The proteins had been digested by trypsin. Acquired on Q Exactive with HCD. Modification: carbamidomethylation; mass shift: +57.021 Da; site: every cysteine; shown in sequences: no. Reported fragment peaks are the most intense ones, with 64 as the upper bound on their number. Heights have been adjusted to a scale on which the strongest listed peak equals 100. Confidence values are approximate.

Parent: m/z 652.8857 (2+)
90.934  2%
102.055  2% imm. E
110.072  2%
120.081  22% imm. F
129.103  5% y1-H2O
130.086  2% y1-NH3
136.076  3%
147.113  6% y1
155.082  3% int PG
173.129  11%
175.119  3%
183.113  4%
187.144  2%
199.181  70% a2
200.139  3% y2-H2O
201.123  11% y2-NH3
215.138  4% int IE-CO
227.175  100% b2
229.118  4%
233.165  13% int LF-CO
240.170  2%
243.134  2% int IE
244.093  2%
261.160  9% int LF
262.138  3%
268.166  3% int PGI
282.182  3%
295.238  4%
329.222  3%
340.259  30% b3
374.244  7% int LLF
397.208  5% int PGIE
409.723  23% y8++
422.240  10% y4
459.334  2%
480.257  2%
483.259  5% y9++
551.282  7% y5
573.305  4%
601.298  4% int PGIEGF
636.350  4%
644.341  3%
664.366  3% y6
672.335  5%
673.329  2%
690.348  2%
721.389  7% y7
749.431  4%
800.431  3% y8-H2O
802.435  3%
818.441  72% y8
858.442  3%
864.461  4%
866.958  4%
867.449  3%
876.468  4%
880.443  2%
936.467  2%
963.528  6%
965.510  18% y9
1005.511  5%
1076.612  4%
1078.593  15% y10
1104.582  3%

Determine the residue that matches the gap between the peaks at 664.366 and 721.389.
The step is 57.023; glycine (G) has residue mass 57.021 and matches it.

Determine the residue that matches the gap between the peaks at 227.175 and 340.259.
With a residue mass of 113.084, leucine or isoleucine (L/I) matches the gap of 113.084.

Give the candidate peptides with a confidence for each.
ILLFPGIEGFAK, 0.99
Probable co-eluting peptide: IIEYLNHLVDLGVTGFR [z=3] - 175.119 y1; 480.257 y4; 636.350 y6; 749.431 y7; 864.461 y8; 963.528 y9; 1076.612 y10